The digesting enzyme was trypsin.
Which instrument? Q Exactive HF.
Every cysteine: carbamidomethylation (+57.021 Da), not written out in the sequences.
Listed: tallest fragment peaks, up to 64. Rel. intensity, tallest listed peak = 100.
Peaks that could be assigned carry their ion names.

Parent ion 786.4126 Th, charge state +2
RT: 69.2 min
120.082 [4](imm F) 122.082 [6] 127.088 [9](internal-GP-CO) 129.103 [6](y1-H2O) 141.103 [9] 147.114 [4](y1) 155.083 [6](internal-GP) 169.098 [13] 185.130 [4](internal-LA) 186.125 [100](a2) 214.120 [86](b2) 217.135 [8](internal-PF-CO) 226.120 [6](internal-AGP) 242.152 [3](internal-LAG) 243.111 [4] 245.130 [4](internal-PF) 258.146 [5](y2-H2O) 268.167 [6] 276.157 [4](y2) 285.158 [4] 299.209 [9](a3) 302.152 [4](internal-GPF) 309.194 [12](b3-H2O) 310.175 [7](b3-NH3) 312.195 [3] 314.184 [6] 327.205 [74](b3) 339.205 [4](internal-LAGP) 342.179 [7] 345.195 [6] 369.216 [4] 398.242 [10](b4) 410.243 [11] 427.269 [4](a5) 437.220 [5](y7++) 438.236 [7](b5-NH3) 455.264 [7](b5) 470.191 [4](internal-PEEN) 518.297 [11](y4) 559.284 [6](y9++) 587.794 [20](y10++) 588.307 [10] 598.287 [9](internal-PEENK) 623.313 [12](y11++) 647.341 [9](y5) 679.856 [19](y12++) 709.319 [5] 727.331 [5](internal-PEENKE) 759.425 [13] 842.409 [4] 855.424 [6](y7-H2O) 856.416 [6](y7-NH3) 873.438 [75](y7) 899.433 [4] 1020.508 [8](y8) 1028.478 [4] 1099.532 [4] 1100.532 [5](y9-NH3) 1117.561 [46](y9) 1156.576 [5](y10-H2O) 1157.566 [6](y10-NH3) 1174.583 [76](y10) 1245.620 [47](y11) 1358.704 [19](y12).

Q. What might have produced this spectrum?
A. NVLAGPFPEENKEK, confident, 99%

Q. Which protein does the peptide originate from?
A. Putative myosin alkali light chain protein (A0A4D5RFL1, Ixodes scapularis), residues 147 to 160; the same sequence is also encoded elsewhere (other genes: 1).

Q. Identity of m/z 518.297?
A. Peak at m/z 518.297, assigned y4: the last 4 residues (NKEK), charge 1+.

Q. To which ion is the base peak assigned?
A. At m/z 186.125: a2, corresponding to the first 2 residues (NV), charge 1+, minus CO.